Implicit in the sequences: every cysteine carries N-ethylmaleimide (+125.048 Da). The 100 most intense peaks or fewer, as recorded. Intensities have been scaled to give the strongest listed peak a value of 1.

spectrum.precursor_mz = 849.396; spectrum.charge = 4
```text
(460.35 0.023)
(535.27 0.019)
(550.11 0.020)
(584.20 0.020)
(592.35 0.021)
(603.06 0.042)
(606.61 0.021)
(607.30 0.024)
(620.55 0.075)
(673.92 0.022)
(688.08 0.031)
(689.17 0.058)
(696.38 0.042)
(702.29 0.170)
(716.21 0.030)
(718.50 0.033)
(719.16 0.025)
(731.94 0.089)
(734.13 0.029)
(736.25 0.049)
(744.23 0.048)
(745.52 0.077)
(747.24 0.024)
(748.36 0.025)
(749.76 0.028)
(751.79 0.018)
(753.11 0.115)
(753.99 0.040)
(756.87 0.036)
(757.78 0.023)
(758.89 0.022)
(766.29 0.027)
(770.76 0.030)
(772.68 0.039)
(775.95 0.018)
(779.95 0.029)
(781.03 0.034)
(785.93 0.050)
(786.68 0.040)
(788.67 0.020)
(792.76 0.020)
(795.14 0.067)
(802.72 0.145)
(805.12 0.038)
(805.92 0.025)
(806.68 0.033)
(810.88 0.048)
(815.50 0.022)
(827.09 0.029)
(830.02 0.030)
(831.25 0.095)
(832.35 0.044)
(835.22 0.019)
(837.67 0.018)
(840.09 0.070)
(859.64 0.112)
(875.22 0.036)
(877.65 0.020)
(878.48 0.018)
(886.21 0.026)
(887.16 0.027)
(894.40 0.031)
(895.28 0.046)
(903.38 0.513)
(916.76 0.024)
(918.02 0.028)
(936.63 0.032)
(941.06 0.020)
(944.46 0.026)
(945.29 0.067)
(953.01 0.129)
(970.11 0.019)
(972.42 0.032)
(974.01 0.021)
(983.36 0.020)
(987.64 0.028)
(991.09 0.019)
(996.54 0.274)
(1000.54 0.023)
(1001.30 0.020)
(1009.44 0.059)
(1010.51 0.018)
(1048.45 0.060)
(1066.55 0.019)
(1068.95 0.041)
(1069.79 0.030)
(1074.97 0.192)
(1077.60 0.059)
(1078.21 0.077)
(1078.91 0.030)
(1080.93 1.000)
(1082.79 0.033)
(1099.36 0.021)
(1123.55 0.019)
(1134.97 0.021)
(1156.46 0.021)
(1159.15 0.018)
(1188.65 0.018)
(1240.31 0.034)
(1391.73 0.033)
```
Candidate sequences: {"GPPCYFAHELYSVSNVQYDSHGATADISLK": "99%"}
PTMs: only the fixed ones
Elemental formula: C152H220N38O49S
Calculated monoisotopic mass: 3393.5612 Da
Taxon: Mus musculus
Observed mass: 3393.555 Da
Order taken from the database: G1-P2, P3-Y11, S14-N15, V16-D26, I27-K30
Peak labels: 460.35 is y4, 802.72 is y15^2, 903.38 is y17^2, 953.01 is y18^2, 996.54 is y19^2, 1080.93 is y28^3, 702.29 is b11^2, 1074.97 is y28-H2O^3, 859.64 is y16^2 or b22^3

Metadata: Proteolysis was carried out with trypsin. Spectra were acquired by CID fragmentation; the instrument was Orbitrap Fusion Lumos. Expect fragment mass errors of up to 0.5 m/z.